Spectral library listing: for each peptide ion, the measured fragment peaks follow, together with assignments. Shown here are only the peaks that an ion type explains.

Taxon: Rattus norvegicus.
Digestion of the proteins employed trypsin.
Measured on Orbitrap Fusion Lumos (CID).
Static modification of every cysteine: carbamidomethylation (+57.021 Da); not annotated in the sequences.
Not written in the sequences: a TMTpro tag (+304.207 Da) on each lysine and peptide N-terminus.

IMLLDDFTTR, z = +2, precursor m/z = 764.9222
418.288,34.11 [b(1)+]
524.281,100.00 [y(4)+]
549.339,24.66 [b(2)+]
737.294,7.60 [y(6)-NH3+]
775.529,13.02 [b(4)+]
867.430,12.31 [y(7)+]
890.514,78.32 [b(5)+]
891.505,14.28 [b(5)+ iso1]
980.511,17.40 [y(8)+]
1005.559,85.99 [b(6)+]
1111.552,45.00 [y(9)+]
1152.621,7.65 [b(7)+]
P(correct): 99%

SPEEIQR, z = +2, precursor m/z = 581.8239
364.256,5.77 [a(1)+]
392.248,55.47 [b(1)+]
416.266,67.48 [y(3)+]
747.375,100.00 [b(4)+]
771.412,62.01 [y(6)+]
860.453,47.07 [b(5)+]
988.522,42.90 [b(6)+]
P(correct): 95%